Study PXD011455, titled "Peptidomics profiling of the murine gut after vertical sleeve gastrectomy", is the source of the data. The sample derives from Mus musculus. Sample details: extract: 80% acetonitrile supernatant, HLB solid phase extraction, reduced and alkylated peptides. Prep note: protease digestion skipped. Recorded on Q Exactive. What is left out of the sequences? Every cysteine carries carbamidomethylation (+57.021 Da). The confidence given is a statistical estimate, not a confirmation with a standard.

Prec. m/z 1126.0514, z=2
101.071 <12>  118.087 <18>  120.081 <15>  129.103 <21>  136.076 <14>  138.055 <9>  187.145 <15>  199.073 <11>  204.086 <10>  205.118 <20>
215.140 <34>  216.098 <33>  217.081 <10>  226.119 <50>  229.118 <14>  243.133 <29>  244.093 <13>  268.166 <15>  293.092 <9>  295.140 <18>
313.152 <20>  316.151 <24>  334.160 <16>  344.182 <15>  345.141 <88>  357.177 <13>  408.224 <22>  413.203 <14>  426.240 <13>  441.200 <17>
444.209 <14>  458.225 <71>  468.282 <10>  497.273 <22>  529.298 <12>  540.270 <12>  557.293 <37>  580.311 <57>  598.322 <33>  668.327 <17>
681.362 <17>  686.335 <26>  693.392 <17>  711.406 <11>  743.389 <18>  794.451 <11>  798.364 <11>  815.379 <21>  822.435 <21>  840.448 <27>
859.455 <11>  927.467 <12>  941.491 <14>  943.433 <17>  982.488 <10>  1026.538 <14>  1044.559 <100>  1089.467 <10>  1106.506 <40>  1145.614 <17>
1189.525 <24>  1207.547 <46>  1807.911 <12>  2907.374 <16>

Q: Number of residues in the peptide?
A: The peptide is 20 residues long.

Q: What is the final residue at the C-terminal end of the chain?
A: That is valine (V).

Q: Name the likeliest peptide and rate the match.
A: TNEIVEEQYTPQSLATLESV
Estimated confidence: confident

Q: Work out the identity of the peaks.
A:
Q immonium	101.07
y1	118.09
Y immonium	136.08
int. TL-CO	187.15
b2-NH3	199.07
y2	205.12
int. TL	215.14
b2	216.10
int. ES	217.08
int. PQ	226.12
int. VE	229.12
int. EI	243.13
int. NE	244.09
int. PQS-H2O	295.14
int. PQS	313.15
y3-H2O	316.15
y3	334.16
int. TLE	344.18
b3	345.14
int. NEI	357.18
b4-NH3	441.20
b4	458.23
int. PQSLA	497.27
a5	529.30
b5-NH3	540.27
b5	557.29
int. PQSLAT	598.32
b6-H2O	668.33
b6	686.34
b7	815.38
b8	943.43
y10-H2O	1026.54
y10	1044.56
b9-NH3	1089.47
b9	1106.51
y11	1145.61
b10-H2O	1189.53
b10	1207.55

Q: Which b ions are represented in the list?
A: b2, b3, b4, b5, b6, b7, b8, b9 and b10.

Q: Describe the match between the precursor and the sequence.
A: The calculated value is m/z 1126.0524, and the resulting error is -0.9 ppm.